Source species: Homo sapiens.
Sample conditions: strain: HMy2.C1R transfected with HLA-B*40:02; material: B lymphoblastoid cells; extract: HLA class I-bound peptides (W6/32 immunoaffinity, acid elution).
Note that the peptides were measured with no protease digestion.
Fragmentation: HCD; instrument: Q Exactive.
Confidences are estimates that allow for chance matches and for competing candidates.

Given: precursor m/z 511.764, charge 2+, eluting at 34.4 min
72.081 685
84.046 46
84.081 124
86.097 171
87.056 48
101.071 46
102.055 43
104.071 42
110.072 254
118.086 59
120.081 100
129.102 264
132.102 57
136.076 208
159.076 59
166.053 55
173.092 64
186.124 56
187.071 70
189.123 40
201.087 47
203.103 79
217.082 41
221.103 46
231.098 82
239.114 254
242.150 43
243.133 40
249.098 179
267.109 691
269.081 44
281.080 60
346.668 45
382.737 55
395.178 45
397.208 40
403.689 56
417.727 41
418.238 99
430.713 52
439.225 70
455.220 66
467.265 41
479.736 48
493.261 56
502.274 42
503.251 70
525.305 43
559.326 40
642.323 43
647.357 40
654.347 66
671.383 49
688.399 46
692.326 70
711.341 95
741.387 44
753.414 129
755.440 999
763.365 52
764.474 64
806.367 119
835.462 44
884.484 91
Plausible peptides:
  TEKSVM[+15.9949]NVV (confidence 0.95)
Modifications: oxidation on M6
Theoretical neutral mass: 1021.5114 Da
Share of listed intensity explained: 23%
Bonds covered: 4 of 8
Protein: Interferon-induced GTP-binding protein Mx2 (MX2, P20592)
Species: Homo sapiens
Neutral mass: 1021.513 Da
Identified fragments: 118.09 -> y1, 231.10 -> b2, 692.33 -> b6, 346.67 -> b6++, 806.37 -> b7, 403.69 -> b7++, 395.18 -> b7-NH3++, 203.10 -> a2, 503.25 -> precursor-NH3++, 72.08 -> immonium V, 84.05 -> immonium E-H2O, 84.08 -> immonium K-NH3, 87.06 -> immonium N, 102.06 -> immonium E